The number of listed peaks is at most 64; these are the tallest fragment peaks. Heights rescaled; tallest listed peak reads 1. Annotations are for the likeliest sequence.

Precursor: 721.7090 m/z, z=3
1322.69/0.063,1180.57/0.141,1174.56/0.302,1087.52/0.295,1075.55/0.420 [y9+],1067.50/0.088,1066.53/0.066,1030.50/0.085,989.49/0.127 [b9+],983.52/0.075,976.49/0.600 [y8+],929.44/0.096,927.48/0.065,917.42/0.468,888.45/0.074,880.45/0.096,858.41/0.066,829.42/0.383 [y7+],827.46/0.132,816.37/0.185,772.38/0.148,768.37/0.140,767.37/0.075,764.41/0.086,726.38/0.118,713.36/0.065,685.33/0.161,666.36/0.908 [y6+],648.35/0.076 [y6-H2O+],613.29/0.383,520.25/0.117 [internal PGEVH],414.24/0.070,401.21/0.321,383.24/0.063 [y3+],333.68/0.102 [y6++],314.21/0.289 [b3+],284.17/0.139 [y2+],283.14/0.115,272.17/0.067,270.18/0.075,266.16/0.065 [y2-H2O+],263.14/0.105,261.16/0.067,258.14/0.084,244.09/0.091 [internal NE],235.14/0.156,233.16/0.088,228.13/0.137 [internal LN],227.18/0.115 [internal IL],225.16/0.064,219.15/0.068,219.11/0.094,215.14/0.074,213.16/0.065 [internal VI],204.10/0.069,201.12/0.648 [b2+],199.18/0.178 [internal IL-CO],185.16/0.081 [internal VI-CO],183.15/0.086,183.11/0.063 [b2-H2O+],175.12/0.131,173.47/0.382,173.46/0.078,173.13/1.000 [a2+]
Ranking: {"TVILNEGDFVVFYPGEVHK": "confident"}
Mods: none; Theoretical neutral mass: 2162.1048 Da; Intensity explained: 50%; Cleavages seen: 9 of 18; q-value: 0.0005; Observed mass: 2162.105 Da

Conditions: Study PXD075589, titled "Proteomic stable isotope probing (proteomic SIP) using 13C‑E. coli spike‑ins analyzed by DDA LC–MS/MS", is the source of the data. Cleavage enzyme: trypsin. Mass spectrometer: Orbitrap Fusion. Fragmentation method: HCD.